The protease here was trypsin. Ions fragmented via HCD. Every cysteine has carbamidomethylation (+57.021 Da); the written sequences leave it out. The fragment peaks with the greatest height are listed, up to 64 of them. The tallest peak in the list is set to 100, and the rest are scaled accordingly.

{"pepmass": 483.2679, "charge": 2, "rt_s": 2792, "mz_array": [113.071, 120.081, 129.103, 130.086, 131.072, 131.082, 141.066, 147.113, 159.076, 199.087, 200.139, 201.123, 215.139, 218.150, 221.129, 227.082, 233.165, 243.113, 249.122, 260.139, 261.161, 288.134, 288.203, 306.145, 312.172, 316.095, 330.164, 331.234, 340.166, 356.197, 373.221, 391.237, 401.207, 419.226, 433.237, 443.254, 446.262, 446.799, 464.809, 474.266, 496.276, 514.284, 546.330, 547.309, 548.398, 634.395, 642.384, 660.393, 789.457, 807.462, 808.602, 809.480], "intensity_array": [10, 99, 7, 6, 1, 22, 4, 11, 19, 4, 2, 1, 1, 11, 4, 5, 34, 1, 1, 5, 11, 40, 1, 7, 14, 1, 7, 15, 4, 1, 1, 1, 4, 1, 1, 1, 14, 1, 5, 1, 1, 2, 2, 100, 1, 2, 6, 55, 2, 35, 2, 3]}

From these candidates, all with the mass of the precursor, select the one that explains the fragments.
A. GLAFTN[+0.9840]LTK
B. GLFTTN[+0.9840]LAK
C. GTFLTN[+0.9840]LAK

The answer is C.

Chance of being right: 0.99
Marked peaks:
imm F 120.081
y1-18 129.103
y1-17 130.086
a2 131.082
b2-18 141.066
y1 147.113
b2 159.076
y2-18 200.139
y2-17 201.123
int. LT 215.139
y2 218.150
int. TF-28 221.129
int. FL-28 233.165
int. TF 249.122
int. FL 261.161
b3-18 288.134
b3 306.145
int. LTN[+0.9840] 330.164
y3 331.234
a4 391.237
b4 419.226
y4 446.262
precursor-18^2+ 474.266
y5 547.309
y6-18 642.384
y6 660.393
y7-18 789.457
y7 807.462